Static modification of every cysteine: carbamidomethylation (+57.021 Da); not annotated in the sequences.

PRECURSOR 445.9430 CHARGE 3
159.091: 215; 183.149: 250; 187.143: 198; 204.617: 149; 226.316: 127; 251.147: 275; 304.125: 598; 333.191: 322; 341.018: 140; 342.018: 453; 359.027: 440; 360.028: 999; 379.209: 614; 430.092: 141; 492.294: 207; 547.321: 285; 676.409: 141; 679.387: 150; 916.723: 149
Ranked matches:
* LHQLLALTLWK	99%
Theoretical neutral mass: 1334.8074 Da
Matched intensity: 35%
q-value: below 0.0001
Protein: Golgi to ER traffic protein 4 homolog (GET4, Q0P5I8)
Protein positions: 144-154
Observed mass: 1334.807 Da
Assignments:
159.091 → Imm-W
251.147 → b2
333.191 → y2
379.209 → b3
492.294 → b4
547.321 → y4
676.409 → b6

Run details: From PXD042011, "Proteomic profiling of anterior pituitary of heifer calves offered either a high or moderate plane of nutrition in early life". Sampled organism(s): Bos taurus. Frozen pituitary tissue was bead-homogenised and the protein extracted, then digested with the PreOmics iST kit. Label-free LC-MS/MS used an M-Class UPLC coupled to a Q Exactive HF-X in random order. Proteins were quantified with MaxQuant. The sample: material: anterior pituitary; time: 21 weeks of age. Proteolysis: trypsin. The method of fragmentation was HCD.